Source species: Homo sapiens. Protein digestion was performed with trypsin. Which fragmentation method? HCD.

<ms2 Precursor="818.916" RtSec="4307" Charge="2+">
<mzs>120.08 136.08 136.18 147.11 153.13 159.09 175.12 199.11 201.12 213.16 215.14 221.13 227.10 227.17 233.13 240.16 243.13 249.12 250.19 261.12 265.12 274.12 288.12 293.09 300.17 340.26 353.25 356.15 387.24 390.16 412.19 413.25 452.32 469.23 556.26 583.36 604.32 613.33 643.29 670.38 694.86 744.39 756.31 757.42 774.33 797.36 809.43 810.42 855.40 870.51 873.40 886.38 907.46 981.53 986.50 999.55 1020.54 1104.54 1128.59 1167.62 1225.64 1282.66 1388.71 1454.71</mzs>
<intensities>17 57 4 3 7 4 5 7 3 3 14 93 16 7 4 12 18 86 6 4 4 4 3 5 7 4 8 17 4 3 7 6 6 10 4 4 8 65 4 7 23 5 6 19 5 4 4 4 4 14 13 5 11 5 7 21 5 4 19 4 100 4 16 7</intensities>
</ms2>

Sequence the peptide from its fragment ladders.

The 2+ precursor ion, m/z 818.916, has neutral mass 1635.817 Da.

The y series goes from the C-terminus, and its starting value is water plus a proton (19.018):
y1 153.13: +134.11 = K(+6.02)
y2 240.16: +87.03 = S
y3 353.25: +113.09 = L/I
y4 452.32: +99.07 = V
y5 583.36: +131.04 = M
y6 670.38: +87.02 = S
y7 757.42: +87.04 = S
y8 870.51: +113.09 = L/I
y9 999.55: +129.04 = E
y10 1128.59: +129.04 = E
y11 1225.64: +97.05 = P
y12 1388.71: +163.07 = Y
Whole peptide (MH+) minus the last y ion: 248.11 = perhaps F + T (order unknown)

Here is the b series, read from the N-terminus and starting from a proton (1.007):
b2 249.12: +248.11 = perhaps F + T (order unknown)
b3 412.19: +163.07 = Y

That gives <248.11>YPEELSSMVLSK(+6.02); these steps do not settle the rest. Any L could be I.

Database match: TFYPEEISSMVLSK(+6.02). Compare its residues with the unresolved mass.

248.11 = TF (calculated 248.116)
Total: 1635.816 Da calculated, 1635.817 Da from the precursor.

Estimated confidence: 99%
Ion assignments: y11 1225.64, a2 221.13, b2 249.12, y11 2+ 613.33, Y immonium 136.08, y12 2+ 694.86, y9 999.55, y10 1128.59, y7 757.42, internal EI 243.13, internal PEE 356.15, F immonium 120.08, internal PE 227.10, y12 1388.71, internal EI-CO 215.14, y8 870.51, y2 240.16, internal PEEI 469.23, y11-H2O 2+ 604.32, y3 353.25, internal PE-CO 199.11, y6 670.38, b3 412.19, y1 153.13, y4 452.32, y9-H2O 981.53, internal YP 261.12, internal PEEISS 643.29, internal YP-CO 233.13, internal PEEIS 556.26, y5 583.36, internal YPE 390.16, internal IS 201.12, internal VL 213.16